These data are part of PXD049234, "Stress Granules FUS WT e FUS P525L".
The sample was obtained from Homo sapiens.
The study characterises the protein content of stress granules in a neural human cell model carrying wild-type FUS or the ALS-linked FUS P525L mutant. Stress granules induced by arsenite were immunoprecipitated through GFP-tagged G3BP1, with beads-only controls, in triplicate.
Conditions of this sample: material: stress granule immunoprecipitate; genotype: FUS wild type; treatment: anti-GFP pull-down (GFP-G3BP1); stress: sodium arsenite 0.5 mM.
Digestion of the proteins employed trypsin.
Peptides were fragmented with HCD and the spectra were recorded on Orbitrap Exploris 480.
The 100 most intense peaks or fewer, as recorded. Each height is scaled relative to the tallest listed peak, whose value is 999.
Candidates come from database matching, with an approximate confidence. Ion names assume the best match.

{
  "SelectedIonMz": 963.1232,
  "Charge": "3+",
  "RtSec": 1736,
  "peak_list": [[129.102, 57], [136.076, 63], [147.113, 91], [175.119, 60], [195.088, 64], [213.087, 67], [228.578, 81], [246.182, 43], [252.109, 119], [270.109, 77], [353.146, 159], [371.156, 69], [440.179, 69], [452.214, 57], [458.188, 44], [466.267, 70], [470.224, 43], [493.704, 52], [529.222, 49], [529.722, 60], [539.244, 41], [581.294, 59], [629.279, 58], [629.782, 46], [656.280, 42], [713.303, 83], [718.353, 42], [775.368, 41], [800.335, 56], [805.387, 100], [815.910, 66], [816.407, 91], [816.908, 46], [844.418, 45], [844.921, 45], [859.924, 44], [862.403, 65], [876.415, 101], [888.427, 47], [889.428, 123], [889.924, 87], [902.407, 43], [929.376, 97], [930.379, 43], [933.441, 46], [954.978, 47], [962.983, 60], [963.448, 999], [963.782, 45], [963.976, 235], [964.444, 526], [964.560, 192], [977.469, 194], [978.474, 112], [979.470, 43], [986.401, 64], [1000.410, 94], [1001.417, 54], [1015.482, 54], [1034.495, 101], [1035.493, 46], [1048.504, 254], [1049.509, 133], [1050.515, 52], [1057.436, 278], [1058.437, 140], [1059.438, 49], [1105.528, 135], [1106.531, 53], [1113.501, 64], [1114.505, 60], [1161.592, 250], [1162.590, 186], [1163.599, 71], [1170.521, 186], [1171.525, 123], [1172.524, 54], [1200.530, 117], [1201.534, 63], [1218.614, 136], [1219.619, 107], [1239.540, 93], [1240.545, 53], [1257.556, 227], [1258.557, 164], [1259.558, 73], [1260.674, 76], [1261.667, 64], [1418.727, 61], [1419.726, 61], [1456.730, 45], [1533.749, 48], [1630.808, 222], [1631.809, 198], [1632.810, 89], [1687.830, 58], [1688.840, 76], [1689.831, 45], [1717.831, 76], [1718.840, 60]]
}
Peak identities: 129.102: y1-H2O; 136.076: immonium Y; 147.113: y1; 213.087: int. PD; 246.182: y2; 252.109: b2; 270.109: int. PDG; 371.156: int. PDGT; 466.267: y4; 470.224: int. PDGTV; 493.704: b9++; 529.222: b10++; 529.722: b10++ M+1; 581.294: y5; 629.279: b12++; 629.782: b12++ M+1; 713.303: b6; 718.353: y6; 800.335: b7; 805.387: y7; 815.910: y16++; 816.407: y16++ M+1; 816.908: y16++ M+2; 876.415: y8; 929.376: b8; 930.379: b8 M+1; 977.469: y9; 978.474: y9 M+1; 979.470: y9 M+2; 986.401: b9; 1048.504: y10; 1049.509: y10 M+1; 1050.515: y10 M+2; 1057.436: b10; 1058.437: b10 M+1; 1059.438: b10 M+2; 1161.592: y11; 1162.590: y11 M+1; 1163.599: y11 M+2; 1170.521: b11; 1171.525: b11 M+1; 1172.524: b11 M+2; 1239.540: b12-H2O; 1240.545: b12-H2O M+1; 1257.556: b12; 1258.557: b12 M+1; 1259.558: b12 M+2; 1260.674: y12; 1261.667: y12 M+1; 1418.727: y14; 1419.726: y14 M+1; 1533.749: y15; 1630.808: y16; 1631.809: y16 M+1; 1632.810: y16 M+2; 1717.831: y17; 1718.840: y17 M+1
ID: GH[Carbamidomethyl]STC[Carbamidomethyl]LSEGALSPDGTVLATASHDGYVK
Confidence: possible, 50%
Alternatives: [Carbamidomethyl]-GHSTC[Carbamidomethyl]LSEGALSPDGTVLATASHDGYVK - unlikely, 25%; other - unlikely, 25%
The fragments leave the site open.
Precursor neutral mass: 2886.348 Da